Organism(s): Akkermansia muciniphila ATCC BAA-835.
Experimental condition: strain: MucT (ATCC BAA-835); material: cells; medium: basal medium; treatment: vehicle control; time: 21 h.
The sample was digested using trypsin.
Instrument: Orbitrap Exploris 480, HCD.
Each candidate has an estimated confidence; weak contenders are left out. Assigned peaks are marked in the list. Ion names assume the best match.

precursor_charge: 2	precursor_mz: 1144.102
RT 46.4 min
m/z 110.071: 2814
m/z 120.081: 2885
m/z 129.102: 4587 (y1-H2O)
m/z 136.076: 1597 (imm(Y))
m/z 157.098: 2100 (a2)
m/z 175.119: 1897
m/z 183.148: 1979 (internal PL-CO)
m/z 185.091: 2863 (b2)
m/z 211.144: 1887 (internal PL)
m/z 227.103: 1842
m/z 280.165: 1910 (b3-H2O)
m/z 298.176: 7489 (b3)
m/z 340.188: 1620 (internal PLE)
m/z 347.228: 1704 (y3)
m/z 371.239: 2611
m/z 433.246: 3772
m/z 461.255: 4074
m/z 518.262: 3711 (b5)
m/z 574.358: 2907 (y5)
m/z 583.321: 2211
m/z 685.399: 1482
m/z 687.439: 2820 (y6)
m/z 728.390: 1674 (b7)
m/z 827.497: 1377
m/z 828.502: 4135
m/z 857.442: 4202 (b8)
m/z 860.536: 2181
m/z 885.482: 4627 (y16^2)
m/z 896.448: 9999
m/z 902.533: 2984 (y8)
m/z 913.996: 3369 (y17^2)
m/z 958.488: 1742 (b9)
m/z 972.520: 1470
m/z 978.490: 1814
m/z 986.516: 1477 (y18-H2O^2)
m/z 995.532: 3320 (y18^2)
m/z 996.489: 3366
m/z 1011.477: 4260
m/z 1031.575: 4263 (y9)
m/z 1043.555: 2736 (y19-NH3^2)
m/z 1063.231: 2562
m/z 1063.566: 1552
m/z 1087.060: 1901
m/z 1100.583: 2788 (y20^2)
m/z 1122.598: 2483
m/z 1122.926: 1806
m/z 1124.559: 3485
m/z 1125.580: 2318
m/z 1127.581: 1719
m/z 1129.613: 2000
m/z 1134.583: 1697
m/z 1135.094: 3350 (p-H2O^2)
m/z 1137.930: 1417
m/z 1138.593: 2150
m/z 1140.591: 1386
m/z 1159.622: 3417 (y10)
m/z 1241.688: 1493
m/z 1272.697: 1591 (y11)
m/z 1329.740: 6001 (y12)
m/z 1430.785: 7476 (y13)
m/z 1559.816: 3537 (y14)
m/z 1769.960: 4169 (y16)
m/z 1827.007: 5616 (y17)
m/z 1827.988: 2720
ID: SPLYGPLETGLQESQLLNSLK
ID confidence: 0.90
Mods: none
Matched intensity: 56%
Neutral mass: 2286.189 Da
Order not shown by the fragments: P6-L7, S14-Q15, L17-N18, S19-K21